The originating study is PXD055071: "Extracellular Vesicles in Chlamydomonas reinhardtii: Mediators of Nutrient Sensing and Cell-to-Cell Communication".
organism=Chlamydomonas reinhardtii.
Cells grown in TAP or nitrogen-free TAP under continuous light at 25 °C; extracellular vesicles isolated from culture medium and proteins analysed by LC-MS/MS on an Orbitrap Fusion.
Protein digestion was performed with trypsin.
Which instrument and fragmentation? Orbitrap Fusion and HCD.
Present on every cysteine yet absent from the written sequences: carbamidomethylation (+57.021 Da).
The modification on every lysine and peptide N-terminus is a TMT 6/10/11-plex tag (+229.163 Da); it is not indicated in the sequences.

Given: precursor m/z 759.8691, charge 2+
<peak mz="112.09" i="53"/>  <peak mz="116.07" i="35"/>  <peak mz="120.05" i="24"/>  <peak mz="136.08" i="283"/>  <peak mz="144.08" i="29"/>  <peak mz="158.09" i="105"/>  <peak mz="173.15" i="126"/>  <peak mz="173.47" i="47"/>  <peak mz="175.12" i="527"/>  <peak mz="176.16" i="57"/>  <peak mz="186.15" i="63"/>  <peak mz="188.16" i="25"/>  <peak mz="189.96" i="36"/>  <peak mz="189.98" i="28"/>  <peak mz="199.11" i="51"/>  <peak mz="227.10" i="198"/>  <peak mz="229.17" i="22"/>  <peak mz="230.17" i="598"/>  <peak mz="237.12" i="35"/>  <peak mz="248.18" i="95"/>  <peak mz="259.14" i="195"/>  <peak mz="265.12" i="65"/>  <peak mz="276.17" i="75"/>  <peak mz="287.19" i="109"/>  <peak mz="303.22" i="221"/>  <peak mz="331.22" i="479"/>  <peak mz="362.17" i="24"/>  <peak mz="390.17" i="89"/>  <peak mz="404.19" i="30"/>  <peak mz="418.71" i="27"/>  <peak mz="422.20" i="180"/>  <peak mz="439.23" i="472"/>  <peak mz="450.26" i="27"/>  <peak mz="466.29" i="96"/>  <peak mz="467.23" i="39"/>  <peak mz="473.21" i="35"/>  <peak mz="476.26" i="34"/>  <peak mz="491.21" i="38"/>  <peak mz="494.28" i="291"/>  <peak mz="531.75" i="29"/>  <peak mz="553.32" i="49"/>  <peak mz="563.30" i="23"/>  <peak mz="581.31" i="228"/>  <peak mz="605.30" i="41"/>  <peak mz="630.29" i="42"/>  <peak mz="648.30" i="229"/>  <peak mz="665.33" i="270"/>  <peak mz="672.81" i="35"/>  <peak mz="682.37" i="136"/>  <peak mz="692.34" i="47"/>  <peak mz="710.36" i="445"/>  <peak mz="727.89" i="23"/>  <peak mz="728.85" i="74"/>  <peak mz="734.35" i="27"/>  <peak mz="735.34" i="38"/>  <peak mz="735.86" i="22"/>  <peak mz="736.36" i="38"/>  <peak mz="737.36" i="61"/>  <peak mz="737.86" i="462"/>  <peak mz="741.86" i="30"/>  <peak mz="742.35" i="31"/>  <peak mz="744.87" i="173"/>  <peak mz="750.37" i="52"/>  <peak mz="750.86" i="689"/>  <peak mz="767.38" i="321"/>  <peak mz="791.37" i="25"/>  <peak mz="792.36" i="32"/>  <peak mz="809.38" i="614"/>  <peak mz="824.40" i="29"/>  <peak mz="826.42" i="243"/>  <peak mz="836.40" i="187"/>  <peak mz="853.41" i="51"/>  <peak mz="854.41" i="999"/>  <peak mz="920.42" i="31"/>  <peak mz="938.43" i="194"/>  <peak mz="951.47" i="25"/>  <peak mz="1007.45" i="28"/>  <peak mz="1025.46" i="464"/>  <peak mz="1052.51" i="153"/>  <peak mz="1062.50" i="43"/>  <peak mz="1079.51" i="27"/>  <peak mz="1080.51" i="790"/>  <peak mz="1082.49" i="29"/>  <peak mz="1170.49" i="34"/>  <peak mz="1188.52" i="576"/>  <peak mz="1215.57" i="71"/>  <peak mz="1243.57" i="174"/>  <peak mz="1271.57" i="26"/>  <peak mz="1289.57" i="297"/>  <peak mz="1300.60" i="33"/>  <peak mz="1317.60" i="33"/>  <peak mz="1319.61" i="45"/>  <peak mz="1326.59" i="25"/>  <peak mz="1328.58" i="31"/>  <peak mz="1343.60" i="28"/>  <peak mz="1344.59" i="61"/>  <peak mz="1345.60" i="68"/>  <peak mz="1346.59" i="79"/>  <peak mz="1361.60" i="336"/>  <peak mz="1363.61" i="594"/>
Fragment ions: 175.12 y1 +R; 276.17 y2 +T; 439.23 y3 +Y; 665.33 y5 +PE; 809.38 y7 +GS; 938.43 y8 +E; 1025.46 y9 +S; 1188.52 y10 +Y; 331.22 b1 +T; 494.28 b2 +Y; 581.31 b3 +S; 710.36 b4 +E; 767.38 b5 +G; 854.41 b6 +S; 951.47 b7 +P; 1080.51 b8 +E; 1243.57 b9 +Y; 158.09 y1-NH3; 259.14 y2-NH3; 422.20 y3-NH3; 648.30 y5-NH3; 734.35 y6-H2O; 735.34 y6-NH3; 791.37 y7-H2O; 920.42 y8-H2O; 1007.45 y9-H2O; 563.30 b3-H2O; 692.34 b4-H2O; 836.40 b6-H2O; 1062.50 b8-H2O; 303.22 a1; 466.29 a2; 553.32 a3; 682.37 a4; 826.42 a6; 1052.51 a8; 1215.57 a9; 750.86 precursor-H2O++; 199.11 internal PE-CO; 227.10 internal PE; 237.12 internal YT-CO; 265.12 internal YT; 390.17 internal PEY; 491.21 internal PEYT; 112.09 R-NH3 immonium; 136.08 Y immonium; 230.17 cleaved tag
Proposed peptide: TYSEGSPEYTR 0.99
PTMs: only the fixed ones | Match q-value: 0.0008 | Protein match: Granulins domain-containing protein (CHLRE_05g247851v5, A8I5R9) | Protein positions: 50-60 | Organism: Chlamydomonas reinhardtii | Precursor neutral mass: 1517.724 Da